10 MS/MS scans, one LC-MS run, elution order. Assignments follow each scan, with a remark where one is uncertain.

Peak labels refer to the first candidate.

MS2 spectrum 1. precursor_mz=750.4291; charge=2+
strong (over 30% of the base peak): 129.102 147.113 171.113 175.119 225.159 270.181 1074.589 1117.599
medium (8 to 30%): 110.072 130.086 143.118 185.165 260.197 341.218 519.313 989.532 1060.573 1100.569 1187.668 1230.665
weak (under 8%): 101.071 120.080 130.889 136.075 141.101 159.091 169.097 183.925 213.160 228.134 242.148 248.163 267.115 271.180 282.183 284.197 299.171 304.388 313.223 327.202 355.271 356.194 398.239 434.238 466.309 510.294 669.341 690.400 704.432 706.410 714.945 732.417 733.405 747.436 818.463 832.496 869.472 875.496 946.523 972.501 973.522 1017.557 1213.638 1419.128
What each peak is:
147.113,y(1) +K
260.197,y(2) +I
519.313,y(5) +STA
747.436,y(7) +GK(+43.01)
818.463,y(8) +A
875.496,y(9) +G
989.532,y(10) +N
1060.573,y(11) +A
1117.599,y(12) +G
1230.665,y(13) +I
171.113,b(2) +VA
270.181,b(3) +V
129.102,y(1)-H2O
130.086,y(1)-NH3
313.223,y(3)-H2O
972.501,y(10)-NH3
1100.569,y(12)-NH3
1213.638,y(13)-NH3
143.118,a(2)
185.165,VI-CO internal
213.160,VI internal
242.148,IGA internal
284.197,AVI internal
341.218,AVIG internal
356.194,IGAN internal
Matches:
1. VAVIGANGAGK(+43.01)STAIK 90%
Modified residues: carbamylation on K11
Bond coverage: 11 of 15
Stretches of unproven order: V1-A2, G10-K11, S12-A14

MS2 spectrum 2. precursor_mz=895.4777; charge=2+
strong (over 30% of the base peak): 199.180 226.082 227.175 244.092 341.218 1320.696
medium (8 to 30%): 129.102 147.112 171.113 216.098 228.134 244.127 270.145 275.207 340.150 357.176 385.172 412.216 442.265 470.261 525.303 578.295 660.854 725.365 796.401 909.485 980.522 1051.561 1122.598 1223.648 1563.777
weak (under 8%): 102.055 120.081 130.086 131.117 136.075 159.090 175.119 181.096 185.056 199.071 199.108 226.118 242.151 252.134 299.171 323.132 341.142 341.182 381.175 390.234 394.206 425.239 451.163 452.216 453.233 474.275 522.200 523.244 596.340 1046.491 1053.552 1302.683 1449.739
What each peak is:
147.112,y(1) +K
275.207,y(2) +K
390.234,y(3) +D
578.295,y(5) +GM
725.365,y(6) +F
796.401,y(7) +A
909.485,y(8) +L
980.522,y(9) +A
1051.561,y(10) +A
1122.598,y(11) +A
1223.648,y(12) +T
1320.696,y(13) +P
660.854,y(13)++
1449.739,y(14) +E
1563.777,y(15) +N
227.175,b(2) +II
341.218,b(3) +N
470.261,b(4) +E
129.102,y(1)-H2O
130.086,y(1)-NH3
1302.683,y(13)-H2O
453.233,b(4)-NH3
199.180,a(2)
442.265,a(4)
171.113,PT-CO internal
181.096,PT-H2O internal
199.108,PT internal
216.098,NE-CO internal
226.082,NE-H2O internal
228.134,IN internal
244.092,NE internal
244.127,DK internal
252.134,PTA-H2O internal
270.145,PTA internal
323.132,NEP-H2O internal
341.142,NEP internal
341.182,PTAA internal
357.176,INE internal
412.216,PTAAA internal
451.163,FGMD internal
525.303,PTAAAL internal
102.055,imm. E
120.081,imm. F
Matches:
1. IINEPTAAALAFGMDKK 75%

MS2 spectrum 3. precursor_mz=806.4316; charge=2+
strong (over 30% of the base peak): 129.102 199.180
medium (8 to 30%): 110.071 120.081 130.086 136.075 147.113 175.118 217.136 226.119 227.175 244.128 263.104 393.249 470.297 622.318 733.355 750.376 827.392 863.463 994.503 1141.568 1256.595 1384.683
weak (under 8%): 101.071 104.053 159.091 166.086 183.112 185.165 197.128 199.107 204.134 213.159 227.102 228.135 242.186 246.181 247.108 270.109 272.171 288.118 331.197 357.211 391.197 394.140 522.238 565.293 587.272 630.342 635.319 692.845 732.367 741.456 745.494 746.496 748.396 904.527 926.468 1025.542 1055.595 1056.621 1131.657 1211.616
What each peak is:
147.113,y(1) +K
246.181,y(2) +V
393.249,y(3) +F
565.293,y(5) +GD
622.318,y(6) +G
750.376,y(7) +Q
863.463,y(8) +I
994.503,y(9) +M
1141.568,y(10) +F
1256.595,y(11) +D
1384.683,y(12) +K
692.845,y(12)++
227.175,b(2) +II
470.297,b(4) +KD
129.102,y(1)-H2O
130.086,y(1)-NH3
732.367,y(7)-H2O
733.355,y(7)-NH3
199.180,a(2)
242.186,IK internal
244.128,KD internal
263.104,DF internal
357.211,IKD internal
391.197,KDF internal
394.140,DFM internal
522.238,KDFM internal
101.071,imm. Q
104.053,imm. M
120.081,imm. F
Matches:
1. IIKDFMIQGGDFVK with an M+1 precursor 99%
Modified residues: none
Bond coverage: 11 of 13
Stretches of unproven order: G10-D11

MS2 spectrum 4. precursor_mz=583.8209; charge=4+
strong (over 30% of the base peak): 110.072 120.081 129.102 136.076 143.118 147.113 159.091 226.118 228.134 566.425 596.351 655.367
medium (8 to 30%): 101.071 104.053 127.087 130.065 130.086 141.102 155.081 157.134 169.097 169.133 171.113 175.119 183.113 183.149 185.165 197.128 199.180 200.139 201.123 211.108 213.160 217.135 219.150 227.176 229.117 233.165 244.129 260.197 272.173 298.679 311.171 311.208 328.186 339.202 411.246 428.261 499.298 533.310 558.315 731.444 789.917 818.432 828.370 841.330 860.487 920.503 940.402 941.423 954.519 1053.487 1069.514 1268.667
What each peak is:
147.113,y(1) +K
260.197,y(2) +I
533.310,y(4) +SW
731.444,y(6) +VV
860.487,y(7) +E
1268.667,y(11)
789.917,y(14)++ +PVN
171.113,b(2) +GI
129.102,y(1)-H2O
130.086,y(1)-NH3
143.118,a(2)
311.171,PVN internal
328.186,EVV internal
110.072,imm. H
159.091,imm. W
Matches:
1. GIINLDKPVNPSSHEVVSWIK 90%
Modified residues: none
Bond coverage: 8 of 20
Stretches of unproven order: G1-I2, I3-K7, P8-N10, P11-H14, S18-W19

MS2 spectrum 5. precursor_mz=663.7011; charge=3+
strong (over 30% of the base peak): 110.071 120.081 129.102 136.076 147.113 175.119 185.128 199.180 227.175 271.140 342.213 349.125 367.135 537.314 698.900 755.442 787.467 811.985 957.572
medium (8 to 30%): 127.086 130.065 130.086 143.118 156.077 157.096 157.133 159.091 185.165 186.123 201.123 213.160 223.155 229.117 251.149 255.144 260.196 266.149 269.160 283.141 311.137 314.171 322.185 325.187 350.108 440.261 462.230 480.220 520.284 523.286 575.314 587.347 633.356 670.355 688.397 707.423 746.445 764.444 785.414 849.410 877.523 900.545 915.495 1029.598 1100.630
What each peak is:
175.119,y(1) +R
440.261,y(4) +PAP
537.314,y(5) +P
269.160,y(5)++
707.423,y(7) +GI
698.900,y(13)++
755.442,y(14)++ +L
811.985,y(15)++ +I
587.347,y(16)+++ +H
367.135,b(3) +DNH
480.220,b(4) +I
670.355,b(12)++
255.144,y(2)-NH3
520.284,y(5)-NH3
349.125,b(3)-H2O
350.108,b(3)-NH3
186.123,GK internal
199.180,IL-CO internal
223.155,HI-CO internal
227.175,IL internal
251.149,HI internal
266.149,PPA internal
110.071,imm. H
120.081,imm. F
Matches:
1. DNHILGKFE(+14.02)LTGIPPAPR 20%
2. DNHILGK(+14.02)FELTGIPPAPR 15%
Localization is not certain.

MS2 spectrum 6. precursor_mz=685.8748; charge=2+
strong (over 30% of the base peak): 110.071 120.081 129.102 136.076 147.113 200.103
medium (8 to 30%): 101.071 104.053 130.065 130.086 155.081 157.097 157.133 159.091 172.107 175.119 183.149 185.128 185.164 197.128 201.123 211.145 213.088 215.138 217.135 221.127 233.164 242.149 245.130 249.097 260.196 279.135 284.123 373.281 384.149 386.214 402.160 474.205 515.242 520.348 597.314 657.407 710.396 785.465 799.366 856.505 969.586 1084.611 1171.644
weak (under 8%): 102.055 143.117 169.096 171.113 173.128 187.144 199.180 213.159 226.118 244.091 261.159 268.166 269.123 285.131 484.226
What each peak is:
147.113,y(1) +K
260.196,y(2) +L
373.281,y(3) +L
520.348,y(4) +F
657.407,y(5) +H
785.465,y(6) +Q
856.505,y(7) +A
969.586,y(8) +L
1084.611,y(9) +D
1171.644,y(10) +S
200.103,b(2) +(+43.01)-GV
402.160,b(4) +SD
515.242,b(5) +L
129.102,y(1)-H2O
130.086,y(1)-NH3
269.123,b(3)-H2O
384.149,b(4)-H2O
172.107,a(2)
157.133,LA-CO internal
185.128,LA internal
233.164,FL-CO internal
261.159,FL internal
484.226,AQHF internal
101.071,imm. Q
110.071,imm. H
120.081,imm. F
Matches:
1. (+43.01)-GVSDLAQHFLLK 85%
Modified residues: carbamylation on the N-terminus
Bond coverage: 10 of 11
Stretches of unproven order: G1-V2

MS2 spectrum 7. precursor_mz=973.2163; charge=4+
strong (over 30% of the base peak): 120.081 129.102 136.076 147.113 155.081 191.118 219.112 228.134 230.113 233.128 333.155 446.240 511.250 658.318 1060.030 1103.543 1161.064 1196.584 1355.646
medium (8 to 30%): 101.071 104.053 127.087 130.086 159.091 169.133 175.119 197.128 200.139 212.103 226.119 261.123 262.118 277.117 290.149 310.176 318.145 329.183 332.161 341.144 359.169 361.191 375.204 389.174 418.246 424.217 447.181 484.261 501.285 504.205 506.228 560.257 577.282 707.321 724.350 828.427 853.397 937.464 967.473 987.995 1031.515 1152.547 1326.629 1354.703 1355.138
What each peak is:
147.113,y(1) +K
310.176,y(2) +Y
424.217,y(3) +N
511.250,y(4) +S
658.318,y(5) +F
828.427,y(7) +GI
937.464,y(16)++
987.995,y(17)++ +T
1031.515,y(18)++ +S
1060.030,y(19)++ +G
1103.543,y(20)++ +S
1161.064,y(21)++ +D
1196.584,y(22)++ +A
1326.629,y(24)++ +PY
1355.138,y(25)++ +G
219.112,b(2) +AF
333.155,b(3) +N
446.240,b(4) +L
577.282,b(5) +M
724.350,b(6) +F
129.102,y(1)-H2O
130.086,y(1)-NH3
1152.547,y(21)-NH3++
560.257,b(5)-NH3
707.321,b(6)-NH3
191.118,a(2)
418.246,a(4)
127.087,GP-CO internal
155.081,GP internal
200.139,NL-CO internal
212.103,QT-H2O internal
228.134,NL internal
230.113,QT internal
233.128,PY-CO internal
261.123,PY internal
262.118,FN internal
318.145,GPY internal
329.183,TQV internal
332.161,PYA internal
375.204,FNL internal
101.071,imm. Q
104.053,imm. M
120.081,imm. F
136.076,imm. Y
1355.646,y(25)++ M+1
Matches:
1. AFNLMFQTQVGPYADSGSTSYLRPETAQGIFSNYK with an M+1 precursor 55%
2. AFNLMFQ(+0.98)TQVGPYADSGSTSYLRPETAQGIFSNYK 30%
3. AFNLMFQTQ(+0.98)VGPYADSGSTSYLRPETAQGIFSNYK 15%
A deamidated peptide is hard to tell from a heavier isotope of the unmodified one.

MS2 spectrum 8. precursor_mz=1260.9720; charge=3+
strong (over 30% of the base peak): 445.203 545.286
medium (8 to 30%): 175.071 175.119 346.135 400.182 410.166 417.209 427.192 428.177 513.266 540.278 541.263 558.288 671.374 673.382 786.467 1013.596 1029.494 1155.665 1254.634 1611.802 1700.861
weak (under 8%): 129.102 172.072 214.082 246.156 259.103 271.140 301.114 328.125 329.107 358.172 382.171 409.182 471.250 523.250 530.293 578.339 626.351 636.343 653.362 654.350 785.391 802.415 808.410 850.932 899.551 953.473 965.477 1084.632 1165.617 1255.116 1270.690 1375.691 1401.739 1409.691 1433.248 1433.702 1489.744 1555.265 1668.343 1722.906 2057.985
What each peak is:
175.119,y(1) +R
246.156,y(2) +A
545.286,y(5) +PAM
673.382,y(6) +K
786.467,y(7) +L
899.551,y(8) +I
1013.596,y(9) +N
1084.632,y(10) +A
1155.665,y(11) +A
578.339,y(11)++
1270.690,y(12) +D
1401.739,y(13) +M
1700.861,y(18)
850.932,y(18)++
965.477,y(21)++ +GGD
2057.985,y(23) +GA
1029.494,y(23)++
1254.634,y(27)++
1375.691,y(29)++ +EI
1489.744,y(31)++ +ID
1555.265,y(32)++ +M
1611.802,y(33)++ +L
1668.343,y(34)++ +I
175.071,b(2) +SS
346.135,b(4) +GN
445.203,b(5) +V
558.288,b(6) +I
671.374,b(7) +L
802.415,b(8) +M
1409.691,b(13)
1722.906,b(16) +TLV
214.082,b(3)-H2O
328.125,b(4)-H2O
329.107,b(4)-NH3
427.192,b(5)-H2O
428.177,b(5)-NH3
540.278,b(6)-H2O
541.263,b(6)-NH3
653.362,b(7)-H2O
654.350,b(7)-NH3
785.391,b(8)-NH3
417.209,a(5)
530.293,a(6)
172.072,GN internal
259.103,SGN internal
271.140,GNV internal
301.114,AGGD internal
358.172,SGNV internal
Matches:
1. SSGNVILMIDEIHTLVGAGGDGGGGAMDAANILKPAMAR with an M+1 precursor 99%
Modified residues: none
Bond coverage: 23 of 38
Stretches of unproven order: G3-N4, I9-D10, E11-I12, T14-V16, G17-A18, G19-D21, G22-A26, P35-M37

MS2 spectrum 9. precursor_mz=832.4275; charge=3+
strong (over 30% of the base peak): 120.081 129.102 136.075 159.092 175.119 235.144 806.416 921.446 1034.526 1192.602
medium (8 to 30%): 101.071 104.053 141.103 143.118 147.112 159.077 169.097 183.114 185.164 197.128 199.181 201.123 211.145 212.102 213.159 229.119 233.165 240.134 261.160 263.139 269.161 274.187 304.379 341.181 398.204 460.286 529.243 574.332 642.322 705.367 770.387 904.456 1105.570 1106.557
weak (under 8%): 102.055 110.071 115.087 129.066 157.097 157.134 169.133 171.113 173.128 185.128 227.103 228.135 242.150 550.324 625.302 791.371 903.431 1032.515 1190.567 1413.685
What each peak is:
175.119,y(1) +R
274.187,y(2) +V
460.286,y(4) +SV
574.332,y(5) +N
705.367,y(6) +M
806.416,y(7) +T
921.446,y(8) +D
1034.526,y(9) +I
1105.570,y(10) +A
1192.602,y(11) +S
263.139,b(2) +VY
791.371,b(6)
904.456,b(7) +I
1032.515,b(8) +Q
1190.567,b(10) +TG
903.431,y(8)-H2O
642.322,b(5)-H2O
235.144,a(2)
143.118,GI-CO internal
157.134,AI-CO internal
159.077,TG internal
171.113,GI internal
173.128,IS-CO internal
183.114,IS-H2O internal
185.128,AI internal
201.123,IS internal
229.119,ID internal
242.150,IQ internal
269.161,PK(+43.01) internal
398.204,PK(+43.01)E internal
529.243,PK(+43.01)EM internal
770.387,PK(+43.01)EMIQ internal
101.071,imm. Q
102.055,imm. E
104.053,imm. M
136.075,imm. Y
Matches:
1. VYPK(+43.01)EMIQTGISAIDTMNSVVR 70%
2. (+43.01)-VYPKEMIQTGISAIDTMNSVVR 15%
Localization is not certain.

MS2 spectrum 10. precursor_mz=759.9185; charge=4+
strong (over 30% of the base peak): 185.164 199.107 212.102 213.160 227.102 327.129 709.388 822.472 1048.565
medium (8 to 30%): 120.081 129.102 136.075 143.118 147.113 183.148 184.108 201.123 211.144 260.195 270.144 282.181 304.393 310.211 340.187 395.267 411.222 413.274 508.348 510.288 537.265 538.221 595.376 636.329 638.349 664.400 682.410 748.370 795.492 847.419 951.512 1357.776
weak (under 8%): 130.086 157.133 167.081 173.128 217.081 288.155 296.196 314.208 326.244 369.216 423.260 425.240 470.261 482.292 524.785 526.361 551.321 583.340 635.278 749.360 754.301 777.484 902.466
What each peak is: no ion series assigned
Matches: no reliable match

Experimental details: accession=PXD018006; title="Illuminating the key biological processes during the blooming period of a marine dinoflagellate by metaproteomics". The sample is from Prorocentrum donghaiense. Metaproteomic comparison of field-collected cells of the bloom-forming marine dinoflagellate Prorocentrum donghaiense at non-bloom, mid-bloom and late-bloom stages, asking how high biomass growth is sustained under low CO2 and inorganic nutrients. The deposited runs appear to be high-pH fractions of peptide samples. Sample details: material: cells (field phytoplankton); setting: coastal sea, dinoflagellate bloom area; extract: tryptic peptides, high-pH reversed-phase fraction. Peptides were generated by digestion with trypsin. Instrument = Q Exactive HF; fragmentation = HCD.